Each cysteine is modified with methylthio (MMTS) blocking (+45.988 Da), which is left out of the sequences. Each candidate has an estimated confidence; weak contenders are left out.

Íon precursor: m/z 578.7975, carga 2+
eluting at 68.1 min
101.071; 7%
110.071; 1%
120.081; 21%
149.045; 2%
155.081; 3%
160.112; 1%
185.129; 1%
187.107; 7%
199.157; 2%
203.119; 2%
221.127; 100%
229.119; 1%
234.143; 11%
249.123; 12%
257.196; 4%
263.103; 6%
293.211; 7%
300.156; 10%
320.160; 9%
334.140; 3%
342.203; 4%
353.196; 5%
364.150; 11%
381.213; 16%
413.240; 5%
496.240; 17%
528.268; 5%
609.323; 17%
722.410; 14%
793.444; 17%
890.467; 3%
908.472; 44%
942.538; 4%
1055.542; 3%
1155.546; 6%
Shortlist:
  TFDALLDFSK (0.99)
PTMs: none; Molecular formula: C54H81N11O17; Monoisotopic mass: 1155.5812 Da; Mass error: -0.6 ppm; Intensity explained: 84%; Backbone bonds with an ion: 8 of 9; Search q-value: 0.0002; Order taken from the database: S9-K10
Peak labels: 120.08 is immonium F | 185.13 is int AL | 221.13 is a2 | 229.12 is int LD | 234.14 is y2 | 249.12 is b2 | 263.10 is int FD | 300.16 is int DAL | 334.14 is int FDA | 342.20 is int LLD | 353.20 is y6-17^2 | 364.15 is b3 | 381.21 is y3 | 413.24 is int DALL | 496.24 is y4 | 609.32 is y5 | 722.41 is y6 | 793.44 is y7 | 890.47 is y8-18 | 908.47 is y8 | 1055.54 is y9

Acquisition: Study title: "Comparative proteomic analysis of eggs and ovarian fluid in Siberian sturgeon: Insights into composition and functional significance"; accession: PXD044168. Organism(s): Acipenser baerii. Proteins were digested with trypsin. Analysis was carried out on Orbitrap Exploris 480.